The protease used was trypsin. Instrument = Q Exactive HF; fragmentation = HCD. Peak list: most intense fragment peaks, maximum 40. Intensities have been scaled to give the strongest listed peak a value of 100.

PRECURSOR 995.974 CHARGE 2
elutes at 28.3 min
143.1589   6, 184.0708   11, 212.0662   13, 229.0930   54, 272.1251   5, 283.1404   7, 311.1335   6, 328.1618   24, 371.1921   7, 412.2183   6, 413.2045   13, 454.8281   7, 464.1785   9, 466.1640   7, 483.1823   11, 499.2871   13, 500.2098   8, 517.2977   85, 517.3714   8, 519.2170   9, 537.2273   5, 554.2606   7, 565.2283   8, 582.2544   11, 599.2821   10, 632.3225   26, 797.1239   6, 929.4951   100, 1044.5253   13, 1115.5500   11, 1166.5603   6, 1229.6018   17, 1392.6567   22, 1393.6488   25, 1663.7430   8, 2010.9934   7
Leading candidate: NNVDGVYNADPSIDPTATK
Confidence in the match: uncertain
Alternatives: NNVDGVYNADPSLDPTATK (uncertain)
The sequence fits with Ile and with Leu.
Measured neutral mass: 1989.933 Da
Matched peaks for the first candidate: b2-NH3 (212.0662) | b2 (229.0930) | VDG internal (272.1251) | b3-NH3 (311.1335) | b3 (328.1618) | VDGV internal (371.1921) | DPSI internal (413.2045) | YNAD internal (464.1785) | b5-NH3 (483.1823) | y5-H2O (499.2871) | b5 (500.2098) | y5 (517.2977) | b6-NH3 (582.2544) | b6 (599.2821) | y6 (632.3225) | y9 (929.4951) | y10 (1044.5253) | y11 (1115.5500) | y12 (1229.6018) | y13 (1392.6567) | y13 isotope (1393.6488)